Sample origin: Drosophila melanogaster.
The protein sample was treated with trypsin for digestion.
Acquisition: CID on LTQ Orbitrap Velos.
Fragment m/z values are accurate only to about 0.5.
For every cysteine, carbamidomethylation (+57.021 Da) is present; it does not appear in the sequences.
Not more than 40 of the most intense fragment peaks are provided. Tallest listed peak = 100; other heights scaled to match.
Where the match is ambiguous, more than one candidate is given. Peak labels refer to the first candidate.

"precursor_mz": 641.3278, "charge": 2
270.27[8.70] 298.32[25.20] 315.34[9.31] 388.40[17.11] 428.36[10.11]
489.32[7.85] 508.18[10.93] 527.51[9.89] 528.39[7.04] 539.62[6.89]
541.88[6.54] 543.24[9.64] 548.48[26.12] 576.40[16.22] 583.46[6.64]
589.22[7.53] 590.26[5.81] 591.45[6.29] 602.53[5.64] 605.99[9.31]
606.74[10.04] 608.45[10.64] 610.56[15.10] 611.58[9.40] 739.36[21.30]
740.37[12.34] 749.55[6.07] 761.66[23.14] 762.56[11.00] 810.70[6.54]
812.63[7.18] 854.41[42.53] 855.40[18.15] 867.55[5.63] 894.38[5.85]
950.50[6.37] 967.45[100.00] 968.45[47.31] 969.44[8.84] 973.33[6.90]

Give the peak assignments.
ion	m/z
b2-NH3	298.32
b2	315.34
y4	388.40
b3	428.36
y5	489.32
b4	543.24
y10²⁺	548.48
y6	576.40
y7	739.36
y7 13C	740.37
y8	854.41
y8 13C	855.40
b7	894.38
y9-NH3	950.50
y9	967.45
y9 13C	968.45
b8-H2O	973.33

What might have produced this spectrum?
WKLDYSTPGSK - very high

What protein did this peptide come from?
Apolipophorins (apolpp, Q9V496), residues 1010 to 1020; it is shared, with other genes numbering 1.

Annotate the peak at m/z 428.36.
The peak at m/z 428.36 belongs to b3, i.e. the first 3 residues (WKL), charge 1+.

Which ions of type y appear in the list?
y4, y5, y6, y7, y8, y9 and y10.

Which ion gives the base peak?
Identity of m/z 967.45: y9 - the last 9 residues (LDYSTPGSK), charge 1+.